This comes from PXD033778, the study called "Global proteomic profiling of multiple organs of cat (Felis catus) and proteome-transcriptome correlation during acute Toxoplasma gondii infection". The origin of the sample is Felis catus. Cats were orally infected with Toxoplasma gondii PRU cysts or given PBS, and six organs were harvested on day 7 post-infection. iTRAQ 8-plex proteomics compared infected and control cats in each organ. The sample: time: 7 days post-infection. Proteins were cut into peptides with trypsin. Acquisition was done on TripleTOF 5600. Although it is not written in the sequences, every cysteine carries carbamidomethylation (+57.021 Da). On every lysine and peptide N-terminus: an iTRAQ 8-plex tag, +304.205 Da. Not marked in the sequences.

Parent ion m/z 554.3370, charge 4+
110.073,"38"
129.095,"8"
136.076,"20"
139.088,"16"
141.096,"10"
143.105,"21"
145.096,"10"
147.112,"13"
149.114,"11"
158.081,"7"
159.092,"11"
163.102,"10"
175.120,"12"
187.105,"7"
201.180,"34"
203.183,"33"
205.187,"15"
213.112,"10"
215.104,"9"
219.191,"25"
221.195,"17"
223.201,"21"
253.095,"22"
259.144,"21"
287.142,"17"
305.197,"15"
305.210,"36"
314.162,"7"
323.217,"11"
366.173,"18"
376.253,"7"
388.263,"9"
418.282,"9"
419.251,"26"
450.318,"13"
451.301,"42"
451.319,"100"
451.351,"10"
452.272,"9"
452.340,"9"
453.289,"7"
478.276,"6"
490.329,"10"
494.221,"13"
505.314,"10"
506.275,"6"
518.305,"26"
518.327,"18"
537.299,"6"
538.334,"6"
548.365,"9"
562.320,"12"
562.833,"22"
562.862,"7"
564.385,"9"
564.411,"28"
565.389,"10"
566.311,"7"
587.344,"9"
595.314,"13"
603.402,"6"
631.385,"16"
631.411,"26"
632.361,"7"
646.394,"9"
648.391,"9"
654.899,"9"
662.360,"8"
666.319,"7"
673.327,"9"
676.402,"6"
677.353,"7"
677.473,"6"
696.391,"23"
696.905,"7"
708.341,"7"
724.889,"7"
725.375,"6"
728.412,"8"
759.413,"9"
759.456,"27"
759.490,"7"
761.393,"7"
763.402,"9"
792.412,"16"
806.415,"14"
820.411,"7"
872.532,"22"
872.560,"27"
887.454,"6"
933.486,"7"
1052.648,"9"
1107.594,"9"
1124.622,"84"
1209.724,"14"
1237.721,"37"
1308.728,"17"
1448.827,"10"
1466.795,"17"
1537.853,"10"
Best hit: NVLQLHDLATGALLK
Estimated probability: 99%
Could also be: none in contention
Modifications: only the fixed ones
Elemental formula: C86[13C]14H172N26[15N]2O27
Cleavages seen: 11 of 14
From protein: Prolyl endopeptidase (PREP, A0ABI7VX42)
Species: Felis catus
Fragment ions: imm(H) at 110.073; b1 at 419.251; y1 at 451.319; a2 at 490.329; b6^2+ at 505.314; b2 at 518.327; y2 at 564.411; a3 at 603.402; b3 at 631.411; y3 at 677.473; b10-18^2+ at 696.391; b10-17^2+ at 696.905; b4 at 759.456; b5 at 872.560; b7-17 at 1107.594; b7 at 1124.622; a8 at 1209.724; b8 at 1237.721; b11-18 at 1448.827; b12 at 1537.853